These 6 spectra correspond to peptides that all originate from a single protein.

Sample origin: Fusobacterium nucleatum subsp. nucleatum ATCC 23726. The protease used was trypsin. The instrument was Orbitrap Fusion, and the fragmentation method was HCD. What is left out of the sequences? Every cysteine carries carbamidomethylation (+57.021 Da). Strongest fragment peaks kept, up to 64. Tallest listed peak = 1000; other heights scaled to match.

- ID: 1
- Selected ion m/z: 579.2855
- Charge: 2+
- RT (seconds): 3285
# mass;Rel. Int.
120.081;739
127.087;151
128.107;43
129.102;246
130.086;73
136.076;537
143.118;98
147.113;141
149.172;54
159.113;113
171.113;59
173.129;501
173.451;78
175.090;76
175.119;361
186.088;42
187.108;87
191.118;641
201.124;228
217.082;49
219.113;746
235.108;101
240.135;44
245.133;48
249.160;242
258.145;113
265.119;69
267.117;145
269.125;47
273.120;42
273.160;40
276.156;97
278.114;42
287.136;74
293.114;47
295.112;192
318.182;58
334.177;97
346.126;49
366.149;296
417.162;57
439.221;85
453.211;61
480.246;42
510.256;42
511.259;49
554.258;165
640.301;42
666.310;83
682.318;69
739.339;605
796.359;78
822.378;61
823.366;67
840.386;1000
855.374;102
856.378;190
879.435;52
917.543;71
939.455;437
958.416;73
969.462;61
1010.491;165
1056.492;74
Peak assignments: 120.081 immonium F; 136.076 immonium Y; 143.118 int. AV-CO; 171.113 int. AV; 173.129 int. VT-CO; 175.119 y1; 186.088 int. GQ; 191.118 a2; 201.124 int. VT; 219.113 b2; 240.135 int. VTG-H2O; 258.145 int. VTG; 265.119 int. TY; 269.125 int. TGQ-H2O; 273.120 y2-NH3; 287.136 int. TGQ; 318.182 b3; 453.211 y3; 554.258 y4; 682.318 y5; 739.339 y6; 822.378 y7-H2O; 823.366 y7-NH3; 840.386 y7; 939.455 y8; 1010.491 y9
Possible identities:
1. FAVTGQTYDR - high

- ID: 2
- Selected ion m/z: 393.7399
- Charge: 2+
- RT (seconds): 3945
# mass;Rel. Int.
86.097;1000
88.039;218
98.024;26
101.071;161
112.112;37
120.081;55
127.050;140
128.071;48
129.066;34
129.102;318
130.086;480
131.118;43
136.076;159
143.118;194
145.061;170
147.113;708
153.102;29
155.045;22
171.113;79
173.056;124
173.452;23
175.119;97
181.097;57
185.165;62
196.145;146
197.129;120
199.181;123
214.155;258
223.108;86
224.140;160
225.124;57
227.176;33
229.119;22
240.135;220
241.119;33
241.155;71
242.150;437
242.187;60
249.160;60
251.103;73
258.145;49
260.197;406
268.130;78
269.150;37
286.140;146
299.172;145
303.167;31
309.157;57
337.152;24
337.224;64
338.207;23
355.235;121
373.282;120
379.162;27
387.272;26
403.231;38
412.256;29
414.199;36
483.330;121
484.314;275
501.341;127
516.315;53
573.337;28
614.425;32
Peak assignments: 86.097 immonium L/I; 88.039 a1; 101.071 immonium Q; 129.102 y1-H2O; 130.086 y1-NH3; 143.118 int. GL-CO; 145.061 a2; 147.113 y1; 155.045 b2-H2O; 171.113 int. GL; 173.056 b2; 199.181 int. II-CO; 214.155 int. LQ-CO; 227.176 int. II; 242.150 int. LQ; 242.187 y2-H2O; 258.145 a3; 260.197 y2; 268.130 b3-H2O; 286.140 b3; 299.172 int. GLQ; 355.235 int. LQI; 373.282 y3; 412.256 int. GLQI; 414.199 b4; 483.330 y4-H2O; 484.314 y4-NH3; 501.341 y4; 614.425 y5
Possible identities:
1. DGLQIIK - high

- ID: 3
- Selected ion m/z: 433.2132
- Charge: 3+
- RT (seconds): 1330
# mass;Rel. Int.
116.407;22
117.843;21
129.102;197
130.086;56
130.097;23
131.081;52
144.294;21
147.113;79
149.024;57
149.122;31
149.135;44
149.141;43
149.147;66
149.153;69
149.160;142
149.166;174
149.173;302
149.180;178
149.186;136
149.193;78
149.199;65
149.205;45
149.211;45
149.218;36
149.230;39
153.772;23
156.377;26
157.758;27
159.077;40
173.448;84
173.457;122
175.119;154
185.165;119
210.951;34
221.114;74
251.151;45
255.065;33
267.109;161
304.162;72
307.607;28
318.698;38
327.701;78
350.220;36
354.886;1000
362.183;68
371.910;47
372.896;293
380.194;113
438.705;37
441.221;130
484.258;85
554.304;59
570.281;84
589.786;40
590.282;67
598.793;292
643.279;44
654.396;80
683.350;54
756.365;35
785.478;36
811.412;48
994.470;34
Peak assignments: 131.081 a2; 159.077 b2; 175.119 y1; 221.114 y3++; 304.162 y2; 362.183 int. ELH-H2O; 380.194 int. ELH; 441.221 y3; 484.258 y7++; 554.304 y4; 570.281 y9++; 589.786 y10-H2O++; 590.282 y10-NH3++; 598.793 y10++; 683.350 y5; 811.412 y6; 994.470 b9
Possible identities:
1. TGGDRQELHER - high

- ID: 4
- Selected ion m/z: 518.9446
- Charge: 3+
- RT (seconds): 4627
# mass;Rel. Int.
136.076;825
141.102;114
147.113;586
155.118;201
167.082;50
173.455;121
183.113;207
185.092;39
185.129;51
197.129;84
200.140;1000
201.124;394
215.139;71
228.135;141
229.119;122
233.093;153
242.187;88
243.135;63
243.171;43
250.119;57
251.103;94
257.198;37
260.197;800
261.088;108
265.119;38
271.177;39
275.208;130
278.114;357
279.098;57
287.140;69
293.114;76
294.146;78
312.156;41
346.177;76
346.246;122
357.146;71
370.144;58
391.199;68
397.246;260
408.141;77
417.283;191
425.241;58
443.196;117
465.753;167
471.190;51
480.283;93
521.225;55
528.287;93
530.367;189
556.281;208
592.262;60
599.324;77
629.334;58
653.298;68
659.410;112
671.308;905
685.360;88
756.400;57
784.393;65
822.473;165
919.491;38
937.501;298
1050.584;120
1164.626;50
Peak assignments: 136.076 immonium Y; 147.113 y1; 200.140 a2; 228.135 b2; 257.198 y2-H2O; 271.177 int. AAK; 275.208 y2; 346.246 y3; 391.199 b3; 408.141 int. DYE; 417.283 y4; 521.225 int. IDYE; 530.367 y5; 659.410 y6; 822.473 y7; 919.491 y8-H2O; 937.501 y8; 1050.584 y9; 1164.626 y10
Possible identities:
1. NIYNIDYELAAKK - high

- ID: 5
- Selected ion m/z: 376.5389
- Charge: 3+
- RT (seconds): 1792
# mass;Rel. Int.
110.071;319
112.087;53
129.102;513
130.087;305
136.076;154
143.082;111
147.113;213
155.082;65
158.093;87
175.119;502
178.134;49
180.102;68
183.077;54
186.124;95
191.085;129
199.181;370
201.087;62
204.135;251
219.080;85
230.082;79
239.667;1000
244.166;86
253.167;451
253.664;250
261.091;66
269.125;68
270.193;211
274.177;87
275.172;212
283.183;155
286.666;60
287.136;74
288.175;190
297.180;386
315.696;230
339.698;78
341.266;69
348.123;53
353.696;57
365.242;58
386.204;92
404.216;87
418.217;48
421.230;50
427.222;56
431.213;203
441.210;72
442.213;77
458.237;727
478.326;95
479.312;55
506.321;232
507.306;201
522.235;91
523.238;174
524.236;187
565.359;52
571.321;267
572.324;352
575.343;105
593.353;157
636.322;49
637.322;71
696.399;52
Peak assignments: 110.071 immonium H; 112.087 immonium R-NH3; 129.102 y1-H2O; 130.087 y1-NH3; 147.113 y1; 186.124 y2-H2O; 204.135 y2; 253.167 b2-NH3; 253.664 b4++; 270.193 b2; 275.172 y3; 288.175 b5-H2O++; 297.180 b5++; 341.266 a3; 348.123 int. SME; 353.696 b6-H2O++; 386.204 y4-H2O; 404.216 y4; 418.217 b7-H2O++; 427.222 b7++; 478.326 a4; 506.321 b4; 565.359 a5; 575.343 b5-H2O; 593.353 b5
Possible identities:
1. IRVHSMEAGK - high

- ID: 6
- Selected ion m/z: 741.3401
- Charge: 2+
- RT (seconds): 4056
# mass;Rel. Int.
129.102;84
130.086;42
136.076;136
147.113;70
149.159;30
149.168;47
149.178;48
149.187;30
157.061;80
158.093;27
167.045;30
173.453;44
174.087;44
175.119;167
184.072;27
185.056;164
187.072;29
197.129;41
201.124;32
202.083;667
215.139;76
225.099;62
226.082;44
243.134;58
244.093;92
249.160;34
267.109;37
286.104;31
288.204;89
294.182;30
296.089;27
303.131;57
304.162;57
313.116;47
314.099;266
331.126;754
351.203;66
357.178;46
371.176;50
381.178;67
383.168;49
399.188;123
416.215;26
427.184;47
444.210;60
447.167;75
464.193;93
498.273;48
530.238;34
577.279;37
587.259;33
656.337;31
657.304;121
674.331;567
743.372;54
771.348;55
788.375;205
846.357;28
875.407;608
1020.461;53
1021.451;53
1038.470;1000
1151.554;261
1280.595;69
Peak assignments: 136.076 immonium Y; 158.093 y1-NH3; 174.087 a2; 175.119 y1; 184.072 b2-H2O; 185.056 b2-NH3; 202.083 b2; 215.139 int. EI-CO; 226.082 int. NE-H2O; 243.134 int. EI; 244.093 int. NE; 303.131 a3; 304.162 y2; 313.116 b3-H2O; 314.099 b3-NH3; 331.126 b3; 357.178 int. NEI; 371.176 int. PLC; 416.215 a4; 427.184 b4-NH3; 444.210 b4; 447.167 y3-NH3; 464.193 y3; 577.279 y4; 657.304 y5-NH3; 674.331 y5; 771.348 y6-NH3; 788.375 y6; 875.407 y7; 1020.461 y8-H2O; 1021.451 y8-NH3; 1038.470 y8; 1151.554 y9; 1280.595 y10
Possible identities:
1. SNEIYSNPLCER - high

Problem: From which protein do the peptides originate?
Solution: Adenylosuccinate lyase (purB, D5RBX9).

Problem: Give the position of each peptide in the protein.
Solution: SNEIYSNPLCER (2-13), NIYNIDYELAAKK (61-73), DGLQIIK (119-125), FAVTGQTYDR (229-238), TGGDRQELHER (385-395), IRVHSMEAGK (396-405).

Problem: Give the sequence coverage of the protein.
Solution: Covered residues: 63/477 (13%).